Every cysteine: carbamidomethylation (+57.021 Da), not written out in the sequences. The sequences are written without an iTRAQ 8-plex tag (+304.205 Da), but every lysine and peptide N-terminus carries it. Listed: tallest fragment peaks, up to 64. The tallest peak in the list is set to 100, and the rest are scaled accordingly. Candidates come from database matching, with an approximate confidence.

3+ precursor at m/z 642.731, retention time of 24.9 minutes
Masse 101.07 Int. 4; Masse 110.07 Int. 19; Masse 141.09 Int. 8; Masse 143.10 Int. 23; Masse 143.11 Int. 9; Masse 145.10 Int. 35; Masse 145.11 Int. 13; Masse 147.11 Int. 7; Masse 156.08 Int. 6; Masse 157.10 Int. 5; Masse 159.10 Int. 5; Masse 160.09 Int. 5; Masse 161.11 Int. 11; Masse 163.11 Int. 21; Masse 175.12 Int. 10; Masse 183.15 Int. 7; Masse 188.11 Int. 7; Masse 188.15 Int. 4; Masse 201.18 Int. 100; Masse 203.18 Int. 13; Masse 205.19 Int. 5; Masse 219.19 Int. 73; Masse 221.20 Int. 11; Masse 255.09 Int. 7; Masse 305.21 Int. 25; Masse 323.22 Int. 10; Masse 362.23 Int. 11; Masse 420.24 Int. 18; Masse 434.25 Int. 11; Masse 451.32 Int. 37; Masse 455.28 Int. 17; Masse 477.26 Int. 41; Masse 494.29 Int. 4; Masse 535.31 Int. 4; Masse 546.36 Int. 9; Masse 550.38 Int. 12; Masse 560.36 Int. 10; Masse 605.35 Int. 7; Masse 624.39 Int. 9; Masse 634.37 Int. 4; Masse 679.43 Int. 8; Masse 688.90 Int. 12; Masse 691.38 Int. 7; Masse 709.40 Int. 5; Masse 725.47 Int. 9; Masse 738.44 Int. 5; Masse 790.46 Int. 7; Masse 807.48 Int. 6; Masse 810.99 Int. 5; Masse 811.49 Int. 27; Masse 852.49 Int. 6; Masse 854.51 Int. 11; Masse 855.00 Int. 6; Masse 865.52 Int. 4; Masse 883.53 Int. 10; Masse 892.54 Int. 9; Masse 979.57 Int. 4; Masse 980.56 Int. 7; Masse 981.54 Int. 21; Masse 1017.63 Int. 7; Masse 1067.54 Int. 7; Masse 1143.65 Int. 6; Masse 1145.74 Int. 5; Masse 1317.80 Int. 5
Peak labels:
ion	m/z
b2+	477.26
y1+	451.32
whole tag	305.21
b3++	455.28
b7++	688.90
y2+	550.38
b1+	362.23
b5++	560.36
y7++	725.47
b3-NH3+	892.54
b6++	624.39
y3+	679.43
y4-NH3+	790.46
y6+	1017.63
y4+	807.48
b8++	738.44
imm(Q)	101.07
Hits:
#1 GDKPIQEVK [near certain]
Modifications: only the fixed ones
Elemental formula: C65[13C]21H148N21[15N]3O24
Monoisotopic mass: 1925.1714 Da
Backbone bonds with an ion: 7 of 8
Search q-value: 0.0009
Neutral mass: 1925.171 Da

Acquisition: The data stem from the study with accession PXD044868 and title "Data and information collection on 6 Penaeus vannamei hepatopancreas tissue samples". Species sampled: Penaeus vannamei. Experimental condition: material: hepatopancreas; treatment: white spot syndrome virus infection; time: 12 h post infection. Digestion of the proteins employed trypsin. What were the spectra measured on? Q Exactive HF.